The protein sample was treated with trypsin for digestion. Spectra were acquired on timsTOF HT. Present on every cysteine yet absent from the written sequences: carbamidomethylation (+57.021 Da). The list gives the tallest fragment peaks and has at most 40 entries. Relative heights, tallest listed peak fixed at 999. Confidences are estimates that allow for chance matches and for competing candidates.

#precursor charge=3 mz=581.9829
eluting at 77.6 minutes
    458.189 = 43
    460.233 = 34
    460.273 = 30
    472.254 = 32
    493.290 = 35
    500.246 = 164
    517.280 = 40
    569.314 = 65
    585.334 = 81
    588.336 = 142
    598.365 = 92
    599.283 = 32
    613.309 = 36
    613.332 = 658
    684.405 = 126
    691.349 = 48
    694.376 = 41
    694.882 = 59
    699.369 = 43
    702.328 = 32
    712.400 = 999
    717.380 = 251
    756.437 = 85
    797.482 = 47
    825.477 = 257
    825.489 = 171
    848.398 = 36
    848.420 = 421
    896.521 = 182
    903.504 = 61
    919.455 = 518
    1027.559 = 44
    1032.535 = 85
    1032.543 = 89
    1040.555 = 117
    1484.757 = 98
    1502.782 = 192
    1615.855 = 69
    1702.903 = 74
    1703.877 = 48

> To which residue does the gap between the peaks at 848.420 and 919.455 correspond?
The gap comes to 71.035. The residue that fits is alanine (A), residue mass 71.037.

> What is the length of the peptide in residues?
Residue count: 15.

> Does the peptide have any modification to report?
Negative.

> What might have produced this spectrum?
RVDELVIAMEQEAIK
Posterior probability: 0.99

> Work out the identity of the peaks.
y4 (460.273) | y5 (588.336) | y6 (717.380) | y7 (848.420) | y8 (919.455) | y8++ (460.233) | y9 (1032.543) | b4 (500.246) | b5 (613.332) | b6 (712.400) | b7 (825.477) | b8 (896.521) | b9 (1027.559) | b13 (1484.757) | y6-H2O (699.369) | a4 (472.254) | a5 (585.334) | a6 (684.405) | int(EQEA) (458.189)

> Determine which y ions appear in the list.
y4, y5, y6, y7, y8 and y9.